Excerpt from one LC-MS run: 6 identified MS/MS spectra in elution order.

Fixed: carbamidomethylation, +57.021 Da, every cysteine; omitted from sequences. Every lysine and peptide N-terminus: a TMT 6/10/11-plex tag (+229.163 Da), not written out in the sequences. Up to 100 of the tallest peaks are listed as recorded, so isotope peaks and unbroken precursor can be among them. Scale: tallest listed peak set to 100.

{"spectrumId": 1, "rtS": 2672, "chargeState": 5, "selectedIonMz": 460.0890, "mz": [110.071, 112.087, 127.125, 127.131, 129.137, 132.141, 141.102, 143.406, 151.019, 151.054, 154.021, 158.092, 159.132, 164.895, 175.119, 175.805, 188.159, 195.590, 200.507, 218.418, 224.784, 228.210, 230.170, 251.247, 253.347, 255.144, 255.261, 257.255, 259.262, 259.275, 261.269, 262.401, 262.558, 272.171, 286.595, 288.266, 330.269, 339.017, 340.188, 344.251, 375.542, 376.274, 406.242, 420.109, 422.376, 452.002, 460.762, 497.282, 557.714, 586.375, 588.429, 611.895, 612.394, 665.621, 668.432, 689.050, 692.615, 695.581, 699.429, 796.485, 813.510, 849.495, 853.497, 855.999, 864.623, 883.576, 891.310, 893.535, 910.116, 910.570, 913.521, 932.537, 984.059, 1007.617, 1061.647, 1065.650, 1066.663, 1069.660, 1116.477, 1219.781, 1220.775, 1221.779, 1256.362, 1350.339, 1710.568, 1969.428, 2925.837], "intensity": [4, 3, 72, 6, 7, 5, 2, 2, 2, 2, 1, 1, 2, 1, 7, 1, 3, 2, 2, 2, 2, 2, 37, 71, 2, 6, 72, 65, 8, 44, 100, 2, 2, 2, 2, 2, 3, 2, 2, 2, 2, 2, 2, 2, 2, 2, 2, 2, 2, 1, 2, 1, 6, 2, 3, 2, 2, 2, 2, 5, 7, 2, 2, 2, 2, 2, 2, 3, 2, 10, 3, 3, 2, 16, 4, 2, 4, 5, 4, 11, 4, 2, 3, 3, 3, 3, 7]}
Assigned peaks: 112.087 is imm(R-NH3), 127.125 is reporter ion, 127.131 is reporter ion, 129.137 is reporter ion, 158.092 is y1-NH3, 175.119 is y1, 230.170 is tag ion, 255.144 is y2-NH3, 272.171 is y2, 612.394 is y3-NH3, 699.429 is y4-NH3, 796.485 is y5-NH3, 813.510 is y5, 893.535 is y6-NH3, 910.570 is y6, 932.537 is b4, 1007.617 is y7, 1061.647 is b11(2+)
Plausible peptides:
  KEESKPPPSKPR	90%
Elemental formula: C92[13C]16H182N22[15N]4O27 | Calculated mass: 2295.4086 Da

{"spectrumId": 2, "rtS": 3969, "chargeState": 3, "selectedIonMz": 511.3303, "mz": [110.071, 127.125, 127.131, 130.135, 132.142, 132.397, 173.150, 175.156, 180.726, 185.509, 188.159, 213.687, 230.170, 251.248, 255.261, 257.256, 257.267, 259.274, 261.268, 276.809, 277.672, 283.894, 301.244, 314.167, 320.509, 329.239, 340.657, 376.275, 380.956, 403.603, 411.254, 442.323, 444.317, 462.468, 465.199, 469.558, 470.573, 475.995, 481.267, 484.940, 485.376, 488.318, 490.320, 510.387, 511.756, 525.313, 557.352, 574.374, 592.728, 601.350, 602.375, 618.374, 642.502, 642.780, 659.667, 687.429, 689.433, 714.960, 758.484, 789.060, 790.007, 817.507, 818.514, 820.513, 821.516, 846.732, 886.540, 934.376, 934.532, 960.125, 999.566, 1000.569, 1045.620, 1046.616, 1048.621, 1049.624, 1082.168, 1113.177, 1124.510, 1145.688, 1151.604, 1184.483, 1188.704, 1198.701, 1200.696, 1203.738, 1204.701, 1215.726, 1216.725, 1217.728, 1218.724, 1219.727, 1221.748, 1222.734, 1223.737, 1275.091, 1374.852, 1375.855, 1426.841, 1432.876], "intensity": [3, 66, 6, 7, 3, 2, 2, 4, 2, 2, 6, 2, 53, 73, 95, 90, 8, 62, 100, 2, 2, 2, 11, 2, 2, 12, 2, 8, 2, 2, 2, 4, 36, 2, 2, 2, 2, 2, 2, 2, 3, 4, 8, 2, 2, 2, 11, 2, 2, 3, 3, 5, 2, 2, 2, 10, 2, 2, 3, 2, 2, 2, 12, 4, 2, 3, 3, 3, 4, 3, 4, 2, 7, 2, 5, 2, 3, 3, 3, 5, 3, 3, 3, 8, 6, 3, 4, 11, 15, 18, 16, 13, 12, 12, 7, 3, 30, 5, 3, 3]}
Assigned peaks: 127.125 is reporter ion, 127.131 is reporter ion, 130.135 is reporter ion, 230.170 is tag ion, 301.244 is a1, 329.239 is b1, 376.275 is y1, 442.323 is b2, 488.318 is y4(2+), 490.320 is y2, 557.352 is b3, 601.350 is y3-NH3, 602.375 is y6(2+), 618.374 is y3, 1203.738 is y6
Plausible peptides:
  VLDKQNK	90%
Elemental formula: C60[13C]12H125N14[15N]3O18 | Calculated mass: 1530.9702 Da

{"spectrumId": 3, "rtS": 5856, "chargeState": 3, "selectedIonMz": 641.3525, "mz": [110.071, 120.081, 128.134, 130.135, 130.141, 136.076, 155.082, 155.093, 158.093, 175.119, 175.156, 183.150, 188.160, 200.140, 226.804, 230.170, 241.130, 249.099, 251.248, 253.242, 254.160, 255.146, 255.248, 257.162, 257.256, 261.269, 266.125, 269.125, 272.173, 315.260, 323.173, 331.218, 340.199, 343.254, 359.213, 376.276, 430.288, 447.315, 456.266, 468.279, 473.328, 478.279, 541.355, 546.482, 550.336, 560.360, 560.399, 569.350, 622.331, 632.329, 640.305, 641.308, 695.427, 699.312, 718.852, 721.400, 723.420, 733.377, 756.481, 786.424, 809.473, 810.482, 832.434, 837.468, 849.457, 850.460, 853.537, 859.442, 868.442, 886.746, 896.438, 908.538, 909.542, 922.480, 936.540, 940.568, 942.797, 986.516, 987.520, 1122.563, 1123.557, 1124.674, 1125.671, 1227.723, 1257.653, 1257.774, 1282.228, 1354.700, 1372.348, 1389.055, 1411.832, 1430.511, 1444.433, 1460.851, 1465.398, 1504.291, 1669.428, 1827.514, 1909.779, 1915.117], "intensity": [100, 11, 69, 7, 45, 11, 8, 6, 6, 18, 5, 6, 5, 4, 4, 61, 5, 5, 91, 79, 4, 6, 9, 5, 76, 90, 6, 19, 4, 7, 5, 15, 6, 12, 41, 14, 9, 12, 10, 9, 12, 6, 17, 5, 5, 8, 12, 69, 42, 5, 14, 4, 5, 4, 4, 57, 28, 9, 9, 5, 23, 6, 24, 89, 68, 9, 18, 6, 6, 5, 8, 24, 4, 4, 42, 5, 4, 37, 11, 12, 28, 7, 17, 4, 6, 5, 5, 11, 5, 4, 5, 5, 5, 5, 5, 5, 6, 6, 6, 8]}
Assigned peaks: 110.071 is imm(H), 120.081 is imm(F), 128.134 is reporter ion, 130.135 is reporter ion, 130.141 is reporter ion, 155.082 is internal PG, 158.093 is y1-NH3, 175.119 is y1, 230.170 is tag ion, 257.162 is y2-NH3, 266.125 is internal HQ, 269.125 is internal PGN, 331.218 is a1, 359.213 is b1, 456.266 is b2, 478.279 is y4, 541.355 is a3, 569.350 is b3, 622.331 is y6, 695.427 is a5, 721.400 is y7, 723.420 is b5, 809.473 is a6, 810.482 is a6 isotope, 832.434 is y8-NH3, 837.468 is b6, 849.457 is y8, 850.460 is y8 isotope, 908.538 is a7, 909.542 is a7 isotope, 936.540 is b7, 986.516 is y9, 987.520 is y9 isotope
Plausible peptides:
  EPLPGNVHQVGSGFVR	99%
Elemental formula: C83[13C]4H137N24[15N]O24 | Calculated mass: 1921.0373 Da

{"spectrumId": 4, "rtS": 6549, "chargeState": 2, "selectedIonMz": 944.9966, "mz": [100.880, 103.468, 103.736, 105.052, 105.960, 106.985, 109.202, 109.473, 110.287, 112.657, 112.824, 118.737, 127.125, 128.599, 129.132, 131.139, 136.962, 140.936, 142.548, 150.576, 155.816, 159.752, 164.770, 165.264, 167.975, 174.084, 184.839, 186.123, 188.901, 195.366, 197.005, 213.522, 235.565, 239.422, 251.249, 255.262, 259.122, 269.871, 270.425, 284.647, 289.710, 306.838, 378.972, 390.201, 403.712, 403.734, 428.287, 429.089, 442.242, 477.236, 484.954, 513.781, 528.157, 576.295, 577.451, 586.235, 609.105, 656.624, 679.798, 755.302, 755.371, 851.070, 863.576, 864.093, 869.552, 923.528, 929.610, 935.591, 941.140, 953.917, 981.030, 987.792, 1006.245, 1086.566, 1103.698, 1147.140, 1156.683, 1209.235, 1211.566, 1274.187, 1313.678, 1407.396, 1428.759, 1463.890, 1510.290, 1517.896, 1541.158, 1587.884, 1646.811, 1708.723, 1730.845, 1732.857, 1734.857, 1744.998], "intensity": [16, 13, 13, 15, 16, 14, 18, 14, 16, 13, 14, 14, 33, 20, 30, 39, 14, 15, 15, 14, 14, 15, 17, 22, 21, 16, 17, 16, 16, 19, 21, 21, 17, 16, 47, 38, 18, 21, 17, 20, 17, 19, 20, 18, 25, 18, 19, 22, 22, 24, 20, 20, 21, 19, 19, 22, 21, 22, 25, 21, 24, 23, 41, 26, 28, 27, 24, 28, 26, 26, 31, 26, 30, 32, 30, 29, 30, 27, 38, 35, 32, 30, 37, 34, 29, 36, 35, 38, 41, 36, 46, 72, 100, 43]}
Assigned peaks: 127.125 is reporter ion, 129.132 is reporter ion, 131.139 is reporter ion, 390.201 is b1, 442.242 is y4-NH3, 477.236 is b2, 576.295 is b3, 1086.566 is y11, 1313.678 is y13
Plausible peptides:
  CSVLNNVGVGNSNIGR	90%
Elemental formula: C74[13C]4H134N25[15N]O26S | Calculated mass: 1887.9788 Da

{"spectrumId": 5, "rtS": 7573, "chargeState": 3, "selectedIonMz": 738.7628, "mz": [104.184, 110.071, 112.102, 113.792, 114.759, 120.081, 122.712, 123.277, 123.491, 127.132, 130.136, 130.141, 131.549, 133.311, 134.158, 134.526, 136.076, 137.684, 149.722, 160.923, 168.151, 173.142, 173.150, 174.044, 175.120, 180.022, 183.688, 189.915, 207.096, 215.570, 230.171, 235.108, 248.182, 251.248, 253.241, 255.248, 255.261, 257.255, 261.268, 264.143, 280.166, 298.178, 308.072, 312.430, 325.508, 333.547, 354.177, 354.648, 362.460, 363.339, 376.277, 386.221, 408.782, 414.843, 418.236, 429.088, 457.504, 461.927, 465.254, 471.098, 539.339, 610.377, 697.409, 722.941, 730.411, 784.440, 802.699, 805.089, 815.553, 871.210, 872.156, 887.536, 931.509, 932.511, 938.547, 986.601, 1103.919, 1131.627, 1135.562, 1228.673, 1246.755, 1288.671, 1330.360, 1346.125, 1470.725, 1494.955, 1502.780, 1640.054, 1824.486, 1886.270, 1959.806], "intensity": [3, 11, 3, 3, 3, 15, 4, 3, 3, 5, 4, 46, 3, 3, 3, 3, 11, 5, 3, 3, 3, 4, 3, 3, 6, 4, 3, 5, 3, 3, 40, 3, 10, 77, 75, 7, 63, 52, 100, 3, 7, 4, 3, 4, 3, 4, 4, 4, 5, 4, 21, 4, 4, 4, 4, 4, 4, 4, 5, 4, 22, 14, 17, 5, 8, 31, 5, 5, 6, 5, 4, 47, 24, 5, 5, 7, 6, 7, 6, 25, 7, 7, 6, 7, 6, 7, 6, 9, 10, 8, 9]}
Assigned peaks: 120.081 is imm(F), 127.132 is reporter ion, 130.136 is reporter ion, 130.141 is reporter ion, 136.076 is imm(Y), 230.171 is tag ion, 280.166 is internal PSL-H2O, 298.178 is internal PSL, 376.277 is y1, 539.339 is y2, 610.377 is y3, 697.409 is y4, 784.440 is y5, 887.536 is b4, 931.509 is y6, 932.511 is y6 isotope, 986.601 is b5, 1131.627 is y8, 1228.673 is y9
Plausible peptides:
  KQGDVPSLFSSAYK	99%
Elemental formula: C93[13C]12H167N20[15N]3O28 | Calculated mass: 2213.2665 Da

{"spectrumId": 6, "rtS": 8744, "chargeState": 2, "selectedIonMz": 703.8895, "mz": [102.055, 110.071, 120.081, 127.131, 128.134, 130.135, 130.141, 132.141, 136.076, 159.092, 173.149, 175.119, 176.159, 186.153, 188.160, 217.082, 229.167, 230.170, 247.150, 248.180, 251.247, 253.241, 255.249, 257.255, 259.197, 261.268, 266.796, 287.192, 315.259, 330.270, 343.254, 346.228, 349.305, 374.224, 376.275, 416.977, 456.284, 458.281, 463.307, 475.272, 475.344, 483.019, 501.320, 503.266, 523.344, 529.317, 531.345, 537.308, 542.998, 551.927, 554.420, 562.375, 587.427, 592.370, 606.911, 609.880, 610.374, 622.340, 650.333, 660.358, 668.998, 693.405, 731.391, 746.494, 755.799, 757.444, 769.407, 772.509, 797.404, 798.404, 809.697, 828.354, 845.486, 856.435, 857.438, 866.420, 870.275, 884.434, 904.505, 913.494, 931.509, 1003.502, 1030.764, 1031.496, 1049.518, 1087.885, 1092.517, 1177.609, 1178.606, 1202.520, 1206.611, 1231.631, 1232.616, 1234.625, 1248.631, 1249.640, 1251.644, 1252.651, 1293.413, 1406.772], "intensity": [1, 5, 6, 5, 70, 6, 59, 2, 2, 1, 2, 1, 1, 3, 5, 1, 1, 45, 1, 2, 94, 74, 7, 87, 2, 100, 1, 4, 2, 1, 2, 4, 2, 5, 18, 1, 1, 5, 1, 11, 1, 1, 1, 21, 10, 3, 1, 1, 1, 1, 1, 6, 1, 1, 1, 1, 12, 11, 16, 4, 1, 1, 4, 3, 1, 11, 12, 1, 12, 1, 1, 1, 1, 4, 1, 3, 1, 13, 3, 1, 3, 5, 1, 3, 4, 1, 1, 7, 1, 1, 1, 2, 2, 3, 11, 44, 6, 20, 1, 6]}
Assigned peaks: 102.055 is imm(E), 120.081 is imm(F), 127.131 is reporter ion, 128.134 is reporter ion, 130.135 is reporter ion, 130.141 is reporter ion, 230.170 is tag ion, 259.197 is a1, 287.192 is b1, 346.228 is a2, 374.224 is b2, 376.275 is y1, 475.272 is a3, 503.266 is b3, 523.344 is y2, 592.370 is y3-H2O, 610.374 is y3, 622.340 is a4, 650.333 is b4, 757.444 is y4, 769.407 is a5, 797.404 is b5, 798.404 is b5 isotope, 856.435 is a6, 857.438 is a6 isotope, 866.420 is b6-H2O, 884.434 is b6, 904.505 is y5, 1003.502 is a7, 1031.496 is b7, 1406.772 is precursor
Plausible peptides:
  GSEFFSFK	99%
Elemental formula: C62[13C]8H101N11[15N]2O17 | Calculated mass: 1405.7647 Da

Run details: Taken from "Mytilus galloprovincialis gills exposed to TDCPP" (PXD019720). Material from Mytilus galloprovincialis was analysed. Experimental condition: run type: fraction series; material: gills; mixed conditions: control, solvent control (acetone) and TDCPP 10 µg/L at 7 and 28 days; extract: high pH reversed-phase peptide fraction; fraction: fraction 7. The protein sample was treated with trypsin for digestion. These spectra were measured on LTQ Orbitrap Elite.